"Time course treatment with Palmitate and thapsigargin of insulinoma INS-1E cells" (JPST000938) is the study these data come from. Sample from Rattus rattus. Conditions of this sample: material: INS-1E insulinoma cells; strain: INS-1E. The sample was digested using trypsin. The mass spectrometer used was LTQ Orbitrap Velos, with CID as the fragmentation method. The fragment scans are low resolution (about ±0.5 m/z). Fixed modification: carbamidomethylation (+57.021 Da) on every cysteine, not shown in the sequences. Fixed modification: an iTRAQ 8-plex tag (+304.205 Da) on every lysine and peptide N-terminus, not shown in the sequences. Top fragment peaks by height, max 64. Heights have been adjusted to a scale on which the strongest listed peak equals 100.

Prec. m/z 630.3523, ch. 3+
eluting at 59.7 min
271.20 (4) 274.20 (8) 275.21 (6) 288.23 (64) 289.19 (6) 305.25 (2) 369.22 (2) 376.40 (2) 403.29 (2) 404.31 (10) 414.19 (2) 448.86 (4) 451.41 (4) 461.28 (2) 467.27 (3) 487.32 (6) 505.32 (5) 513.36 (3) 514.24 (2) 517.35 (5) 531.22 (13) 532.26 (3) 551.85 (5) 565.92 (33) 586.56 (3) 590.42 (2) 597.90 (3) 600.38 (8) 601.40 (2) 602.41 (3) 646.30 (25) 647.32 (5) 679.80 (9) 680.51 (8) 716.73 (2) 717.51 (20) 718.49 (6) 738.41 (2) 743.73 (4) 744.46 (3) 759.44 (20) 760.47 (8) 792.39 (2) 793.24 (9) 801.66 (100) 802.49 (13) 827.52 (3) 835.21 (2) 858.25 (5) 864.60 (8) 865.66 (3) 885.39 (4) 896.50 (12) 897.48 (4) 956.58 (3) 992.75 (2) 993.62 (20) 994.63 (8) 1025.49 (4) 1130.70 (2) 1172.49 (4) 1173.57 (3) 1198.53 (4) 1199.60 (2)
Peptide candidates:
#1 VTLVFEHIDQDLR 0.99
Modified residues: only the fixed ones | Elemental formula: C78[13C]7H137N22[15N]O25 | Calculated monoisotopic mass: 1888.0361 Da | Precursor error: -0.6 ppm | From protein: Cyclin-dependent kinase 4 (Cdk4, P35426) | Residues: 89-101 | Measured neutral mass: 1888.035 Da
Identified fragments:
271.20: y2-NH3
288.23: y2
376.40: a1
403.29: y3
404.31: b1
448.86: y7++
487.32: b2-H2O
505.32: b2
531.22: y4
532.26: y4 isotope
565.92: b7++
590.42: a3
600.38: b3-H2O
601.40: b3-H2O isotope
646.30: y5
647.32: y5 isotope
679.80: b9++
717.51: b4
718.49: b4 isotope
759.44: y6
760.47: y6 isotope
801.66: b11++
864.60: b5
865.66: b5 isotope
896.50: y7
897.48: y7 isotope
993.62: b6
994.63: b6 isotope
1025.49: y8
1130.70: b7